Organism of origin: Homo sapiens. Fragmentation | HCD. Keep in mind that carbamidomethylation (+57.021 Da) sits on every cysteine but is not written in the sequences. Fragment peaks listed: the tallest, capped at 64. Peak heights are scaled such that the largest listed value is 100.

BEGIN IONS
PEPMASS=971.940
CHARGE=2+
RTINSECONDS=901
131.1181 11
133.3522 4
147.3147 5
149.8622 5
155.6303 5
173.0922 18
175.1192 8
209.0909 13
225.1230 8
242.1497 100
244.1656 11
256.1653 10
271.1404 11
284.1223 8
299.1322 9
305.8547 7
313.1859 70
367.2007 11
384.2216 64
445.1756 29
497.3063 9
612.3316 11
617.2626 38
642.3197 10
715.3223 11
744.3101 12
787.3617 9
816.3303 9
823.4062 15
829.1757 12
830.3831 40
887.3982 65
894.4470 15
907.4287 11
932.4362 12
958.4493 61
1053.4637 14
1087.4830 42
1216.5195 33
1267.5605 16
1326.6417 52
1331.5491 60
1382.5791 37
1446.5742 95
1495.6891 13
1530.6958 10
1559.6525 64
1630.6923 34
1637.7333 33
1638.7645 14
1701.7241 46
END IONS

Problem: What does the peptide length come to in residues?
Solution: Residue count: 19.

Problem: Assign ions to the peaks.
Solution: y2 +PG (173.0922), y6 (617.2626), y8 +GR (830.3831), y9 +G (887.3982), y10 +A (958.4493), y11 +E (1087.4830), y12 +E (1216.5195), y13 +D (1331.5491), y14 +D (1446.5742), y15 +L (1559.6525), y16 +A (1630.6923), y17 +A (1701.7241), b2 +LQ (242.1497), b3 +A (313.1859), b4 +A (384.2216), b5 +L (497.3063), b6 +D (612.3316), b13 (1326.6417), y3-H2O (284.1223), y9-CH4SO (823.4062), y14-CH4SO (1382.5791), y17-CH4SO (1637.7333), b2-NH3 (225.1230), b4-NH3 (367.2007), int(AAL) (256.1653), int(QAA) (271.1404), int(PAM(+15.99)E) (445.1756)

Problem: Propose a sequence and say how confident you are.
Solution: LQAALDDEEAGGRPAM(+15.99)EPG (confidence 0.99)